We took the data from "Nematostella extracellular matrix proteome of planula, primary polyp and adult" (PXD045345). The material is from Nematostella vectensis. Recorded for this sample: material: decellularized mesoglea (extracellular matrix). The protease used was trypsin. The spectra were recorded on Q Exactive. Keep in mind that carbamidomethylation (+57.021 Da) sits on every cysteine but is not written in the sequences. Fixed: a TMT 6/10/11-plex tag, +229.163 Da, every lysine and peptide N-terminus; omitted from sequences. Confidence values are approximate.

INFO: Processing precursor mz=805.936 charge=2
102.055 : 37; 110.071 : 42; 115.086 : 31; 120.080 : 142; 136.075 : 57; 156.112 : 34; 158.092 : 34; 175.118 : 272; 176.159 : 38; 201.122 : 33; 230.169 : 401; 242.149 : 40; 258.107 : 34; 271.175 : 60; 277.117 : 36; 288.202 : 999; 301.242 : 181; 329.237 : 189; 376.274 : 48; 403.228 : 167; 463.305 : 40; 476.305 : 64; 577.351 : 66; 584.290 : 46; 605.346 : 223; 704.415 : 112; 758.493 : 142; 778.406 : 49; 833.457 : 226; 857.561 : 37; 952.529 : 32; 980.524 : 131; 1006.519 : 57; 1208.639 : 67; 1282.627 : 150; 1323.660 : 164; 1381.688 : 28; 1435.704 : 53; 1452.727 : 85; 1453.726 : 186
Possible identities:
1) VFEVEFIDDLR	99%
Calculated mass: 1609.8555 Da
Intensity explained: 80%
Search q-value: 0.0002
Peaks accounted for: 102.055 [E immonium], 120.080 [F immonium], 158.092 [y1-NH3], 175.118 [y1], 230.169 [whole tag], 271.175 [y2-NH3], 277.117 [FE internal], 288.202 [y2], 301.242 [a1], 329.237 [b1], 403.228 [y3], 476.305 [b2], 577.351 [a3], 605.346 [b3], 704.415 [b4], 778.406 [y6], 833.457 [b5], 952.529 [a6], 980.524 [b6], 1006.519 [y8], 1208.639 [b8], 1282.627 [y10], 1323.660 [b9]